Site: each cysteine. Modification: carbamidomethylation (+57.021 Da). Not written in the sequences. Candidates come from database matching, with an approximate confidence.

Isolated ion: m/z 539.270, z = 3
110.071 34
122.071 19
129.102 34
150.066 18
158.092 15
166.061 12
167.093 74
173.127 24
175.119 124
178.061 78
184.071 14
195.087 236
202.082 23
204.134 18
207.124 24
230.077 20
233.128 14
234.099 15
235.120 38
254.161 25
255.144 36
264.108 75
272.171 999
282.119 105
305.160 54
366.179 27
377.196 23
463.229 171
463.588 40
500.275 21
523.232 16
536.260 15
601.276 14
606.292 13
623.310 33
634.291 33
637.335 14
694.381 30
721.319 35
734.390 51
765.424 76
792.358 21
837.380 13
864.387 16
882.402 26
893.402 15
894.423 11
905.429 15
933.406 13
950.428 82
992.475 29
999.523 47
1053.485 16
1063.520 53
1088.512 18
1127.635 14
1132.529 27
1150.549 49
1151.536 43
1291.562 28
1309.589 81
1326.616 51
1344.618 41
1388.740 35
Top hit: GHSLGTASGNPHLDPR
P(correct): 99%
Other possibilities: none
Formula: C67H106N24O23; Calculated mass: 1614.7863 Da; Bond coverage: 9 of 15; Order taken from the database: G1-H2, L4-T6, S8-N10, L13-D14
Fragment ions:
* 175.12 = y1 +R
* 272.17 = y2 +P
* 500.28 = y4 +LD
* 637.34 = y5 +H
* 734.39 = y6 +P
* 992.48 = y9 +SGN
* 1063.52 = y10 +A
* 195.09 = b2 +GH
* 282.12 = b3 +S
* 882.40 = b10
* 1344.62 = b14
* 158.09 = y1-NH3
* 254.16 = y2-H2O
* 255.14 = y2-NH3
* 264.11 = b3-H2O
* 377.20 = b4-H2O
* 606.29 = b7-H2O
* 864.39 = b10-H2O
* 1326.62 = b14-H2O
* 167.09 = a2
* 207.12 = internal-PH-CO
* 235.12 = internal-PH
* 463.23 = internal-PHLD
* 110.07 = imm H

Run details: Sample conditions: material: cells. Protein cleavage by trypsin. Note that the instrument was Orbitrap Fusion Lumos.